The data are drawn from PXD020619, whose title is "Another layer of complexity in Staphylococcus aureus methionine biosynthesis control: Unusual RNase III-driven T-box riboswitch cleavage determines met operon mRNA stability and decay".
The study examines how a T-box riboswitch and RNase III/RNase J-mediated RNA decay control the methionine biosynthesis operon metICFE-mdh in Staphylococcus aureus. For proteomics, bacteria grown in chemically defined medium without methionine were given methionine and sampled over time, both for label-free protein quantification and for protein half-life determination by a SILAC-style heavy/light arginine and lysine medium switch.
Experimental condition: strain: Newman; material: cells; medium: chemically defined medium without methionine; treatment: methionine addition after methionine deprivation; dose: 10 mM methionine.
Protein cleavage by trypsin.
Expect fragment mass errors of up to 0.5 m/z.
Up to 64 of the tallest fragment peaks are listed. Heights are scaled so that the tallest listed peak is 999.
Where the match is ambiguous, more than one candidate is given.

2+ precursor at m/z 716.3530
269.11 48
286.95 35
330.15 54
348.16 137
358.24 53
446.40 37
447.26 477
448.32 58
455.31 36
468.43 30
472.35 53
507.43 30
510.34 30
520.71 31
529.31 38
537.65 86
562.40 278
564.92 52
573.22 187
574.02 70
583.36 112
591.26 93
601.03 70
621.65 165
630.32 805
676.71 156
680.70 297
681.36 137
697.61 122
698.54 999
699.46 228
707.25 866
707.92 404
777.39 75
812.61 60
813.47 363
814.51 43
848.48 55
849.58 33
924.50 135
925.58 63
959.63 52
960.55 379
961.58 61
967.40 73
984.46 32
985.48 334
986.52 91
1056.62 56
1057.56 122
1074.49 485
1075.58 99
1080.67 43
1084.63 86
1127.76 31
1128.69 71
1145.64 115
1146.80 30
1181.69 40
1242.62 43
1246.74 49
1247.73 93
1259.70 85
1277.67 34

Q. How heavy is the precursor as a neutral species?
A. In daltons, 1430.691, from (m/z − 1.00728) × 2.

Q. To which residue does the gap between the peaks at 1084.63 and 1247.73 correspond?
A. The difference is 163.10, which corresponds to tyrosine (Y), residue mass 163.06.

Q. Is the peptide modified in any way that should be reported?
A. Yes (a heavy SILAC label on K8 and a heavy SILAC label on R12).

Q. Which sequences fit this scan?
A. ATNANFDK[Label:13C(6)15N(2)]DVYR[Label:13C(6)15N(4)]
Confidence: 99%

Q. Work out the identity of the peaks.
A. 698.54 = y5 | 707.25 = precursor-H2O++ | 630.32 = y10++ | 1074.49 = y8 | 447.26 = y3 | 960.55 = y7 | 813.47 = y6 | 985.48 = b9 | 562.40 = y4 | 699.46 = y5 isotope | 573.22 = y9++ | 621.65 = y10-H2O++ | 348.16 = y2 | 1057.56 = y8-NH3 | 1145.64 = y9 | 1075.58 = y8 isotope | 1247.73 = b11 | 591.26 = a6 | 986.52 = b9 isotope | 1084.63 = b10 | 1259.70 = y10 | 967.40 = b9-H2O | 1128.69 = y9-NH3 | 961.58 = y7 isotope | 448.32 = y3 isotope | 358.24 = b4 | 472.35 = b5 | 269.11 = b3-H2O | 1242.62 = y10-NH3 | 814.51 = y6 isotope | 455.31 = b5-NH3 | 1146.80 = y9 isotope

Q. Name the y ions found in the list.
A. y2, y3, y4, y5, y6, y7, y8, y9 and y10.